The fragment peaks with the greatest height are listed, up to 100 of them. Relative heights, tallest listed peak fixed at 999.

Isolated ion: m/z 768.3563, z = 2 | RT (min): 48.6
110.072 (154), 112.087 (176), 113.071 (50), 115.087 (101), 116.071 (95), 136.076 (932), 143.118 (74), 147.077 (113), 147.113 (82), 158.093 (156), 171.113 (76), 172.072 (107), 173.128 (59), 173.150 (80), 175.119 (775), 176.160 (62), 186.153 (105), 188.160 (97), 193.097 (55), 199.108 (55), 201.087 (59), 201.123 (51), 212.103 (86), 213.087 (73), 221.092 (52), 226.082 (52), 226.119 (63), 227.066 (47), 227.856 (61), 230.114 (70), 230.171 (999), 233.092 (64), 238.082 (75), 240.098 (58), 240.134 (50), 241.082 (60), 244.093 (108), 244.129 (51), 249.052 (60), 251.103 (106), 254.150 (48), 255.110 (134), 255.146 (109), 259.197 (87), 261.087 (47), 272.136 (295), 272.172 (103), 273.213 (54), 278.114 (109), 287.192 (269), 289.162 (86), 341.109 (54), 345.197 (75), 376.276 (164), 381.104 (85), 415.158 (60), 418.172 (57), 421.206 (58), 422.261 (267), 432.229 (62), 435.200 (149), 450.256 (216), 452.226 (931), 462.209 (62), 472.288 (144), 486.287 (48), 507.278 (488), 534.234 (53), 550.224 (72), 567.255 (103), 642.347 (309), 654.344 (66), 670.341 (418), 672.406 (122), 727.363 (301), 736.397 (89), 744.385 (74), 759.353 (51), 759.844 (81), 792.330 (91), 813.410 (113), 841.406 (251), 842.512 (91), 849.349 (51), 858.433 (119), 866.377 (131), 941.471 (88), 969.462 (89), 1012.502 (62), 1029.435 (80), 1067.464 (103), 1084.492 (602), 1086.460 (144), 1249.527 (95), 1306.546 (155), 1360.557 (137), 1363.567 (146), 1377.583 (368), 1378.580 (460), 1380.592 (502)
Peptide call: (+229.16)-GYGYGNQDYNR [99%]
Molecular formula: C64[13C]4H95N18[15N]O22; Monoisotopic mass: 1534.7004 Da; Backbone bonds with an ion: 10 of 10; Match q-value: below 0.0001; Stretches of unproven order: none
Fragment annotation: 175.119: y1; 289.162: y2; 452.226: y3; 567.255: y4; 866.377: y7; 1029.435: y8; 1086.460: y9; 1249.527: y10; 287.192: b1; 450.256: b2; 507.278: b3; 670.341: b4; 727.363: b5; 841.406: b6; 969.462: b7; 1084.492: b8; 158.093: y1-NH3; 272.136: y2-NH3; 435.200: y3-NH3; 550.224: y4-NH3; 792.330: y6-NH3; 849.349: y7-NH3; 1067.464: b8-NH3; 259.197: a1; 422.261: a2; 642.347: a4; 813.410: a6; 941.471: a7; 759.353: precursor-H2O++; 759.844: precursor-NH3++; 172.072: internal GN; 193.097: internal YG-CO; 221.092: internal YG; 244.093: internal QD; 278.114: internal YN; 415.158: internal GNQD; 112.087: imm. R-NH3; 136.076: imm. Y; 230.171: cleaved tag

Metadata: Sample: Drosophila melanogaster. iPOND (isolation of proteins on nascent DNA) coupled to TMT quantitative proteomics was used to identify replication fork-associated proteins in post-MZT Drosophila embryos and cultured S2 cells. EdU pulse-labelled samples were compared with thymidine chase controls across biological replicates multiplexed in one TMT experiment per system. Conditions of this sample: extract: iPOND streptavidin pull-down of EdU-labelled nascent chromatin; multiplexed conditions: EdU pulse and thymidine chase replicates. Cleavage enzyme: trypsin. Fragmented using HCD.